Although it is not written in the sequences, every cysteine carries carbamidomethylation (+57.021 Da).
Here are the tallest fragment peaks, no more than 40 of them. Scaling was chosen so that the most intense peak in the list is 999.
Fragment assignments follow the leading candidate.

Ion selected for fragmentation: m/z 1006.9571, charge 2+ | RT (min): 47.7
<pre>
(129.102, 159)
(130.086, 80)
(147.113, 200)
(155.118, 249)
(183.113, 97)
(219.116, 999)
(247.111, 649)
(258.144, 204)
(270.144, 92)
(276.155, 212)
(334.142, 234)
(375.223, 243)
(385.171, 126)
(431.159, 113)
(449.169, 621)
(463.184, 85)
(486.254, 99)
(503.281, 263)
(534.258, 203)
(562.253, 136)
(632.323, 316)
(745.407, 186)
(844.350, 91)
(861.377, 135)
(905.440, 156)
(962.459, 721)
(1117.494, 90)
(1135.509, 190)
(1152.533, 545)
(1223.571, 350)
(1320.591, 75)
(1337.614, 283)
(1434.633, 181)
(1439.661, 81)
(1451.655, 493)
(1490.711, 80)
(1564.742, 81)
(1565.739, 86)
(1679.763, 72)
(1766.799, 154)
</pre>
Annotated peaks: 147.113 (y1+ +K), 276.155 (y2+ +E), 375.223 (y3+ +V), 503.281 (y4+ +Q), 632.323 (y5+ +E), 745.407 (y6+ +L), 905.440 (y7+ +C), 962.459 (y8+ +G), 1152.533 (y9+ +W[Trp->Kynurenin]), 1223.571 (y10+ +A), 1337.614 (y11+ +N), 1451.655 (y12+ +N), 1564.742 (y13+ +I), 1679.763 (y14+ +D), 1766.799 (y15+ +S), 247.111 (b2+ +M[Oxidation]V), 334.142 (b3+ +S), 449.169 (b4+ +D), 562.253 (b5+ +I), 861.377 (b8+ +NNA), 129.102 (y1-H2O+), 130.086 (y1-NH3+), 258.144 (y2-H2O+), 486.254 (y4-NH3+), 1135.509 (y9-NH3+), 1320.591 (y11-NH3+), 1434.633 (y12-NH3+), 183.113 (b2-CH4SO+), 270.144 (b3-CH4SO+), 385.171 (b4-CH4SO+), 431.159 (b4-H2O+), 844.350 (b8-NH3+), 219.116 (a2+), 534.258 (a5+), 1565.739 (y13+ iso1)
Likeliest peptide: M[Oxidation]VSDINNAW[Trp->Kynurenin]GCLEQVEK
Confidence: 0.90
Formula: C83H133N23O31S2 | Precursor mass error: +0.9 ppm | Cleavages seen: 15 of 16 | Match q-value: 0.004 | Protein: Alpha-actinin-1 (ACTN1, P12814) | Position in protein: 360-376 | Organism: Homo sapiens | Measured neutral mass: 2011.900 Da | Residues whose order the peaks leave open: M1-V2

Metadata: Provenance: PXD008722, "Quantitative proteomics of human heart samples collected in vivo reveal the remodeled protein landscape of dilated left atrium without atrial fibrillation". Sampled organism(s): Homo sapiens. Sample conditions: material: right atrium biopsy; clinical group: mitral valve regurgitation; fraction: 4. Peptides were generated by digestion with trypsin. MS/MS on Q Exactive, fragmentation by HCD.